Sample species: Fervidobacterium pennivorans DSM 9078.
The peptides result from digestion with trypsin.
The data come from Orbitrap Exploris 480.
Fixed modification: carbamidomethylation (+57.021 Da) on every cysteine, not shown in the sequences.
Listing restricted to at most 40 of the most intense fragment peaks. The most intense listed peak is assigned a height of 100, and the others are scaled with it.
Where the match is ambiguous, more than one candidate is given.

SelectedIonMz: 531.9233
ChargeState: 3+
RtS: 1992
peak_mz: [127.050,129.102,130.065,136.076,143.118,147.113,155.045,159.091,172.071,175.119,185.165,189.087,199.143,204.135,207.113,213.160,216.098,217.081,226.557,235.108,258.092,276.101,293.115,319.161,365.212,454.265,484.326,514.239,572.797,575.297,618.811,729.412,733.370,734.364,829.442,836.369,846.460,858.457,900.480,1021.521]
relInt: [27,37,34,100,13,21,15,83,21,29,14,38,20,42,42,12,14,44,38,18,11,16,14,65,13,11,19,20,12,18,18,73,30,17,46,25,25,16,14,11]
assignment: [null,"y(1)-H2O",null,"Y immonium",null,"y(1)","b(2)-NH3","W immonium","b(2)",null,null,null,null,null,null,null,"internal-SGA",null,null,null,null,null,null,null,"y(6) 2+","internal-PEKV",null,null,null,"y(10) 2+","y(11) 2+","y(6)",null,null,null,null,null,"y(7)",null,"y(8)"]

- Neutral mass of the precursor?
  1592.748 Da [(m/z − 1.00728) × 3].

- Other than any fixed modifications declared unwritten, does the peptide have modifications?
  No modification to report.

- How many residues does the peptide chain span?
  14 amino acid residues.

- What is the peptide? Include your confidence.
  GNWSGAYEPEKVEK
Confidence in the match: confident, 99%
Other candidates: none

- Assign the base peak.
  The ion Y immonium accounts for m/z 136.076: the immonium ion of tyrosine.

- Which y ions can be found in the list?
  y1, y6, y7, y8, y10 and y11.

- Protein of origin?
  ABC-type dipeptide transport system, periplasmic component (Ferpe_1462, H9UDD8), residues 122 to 135.

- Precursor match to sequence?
  The calculated m/z equals 531.9230; accordingly, the error equals +0.6 ppm.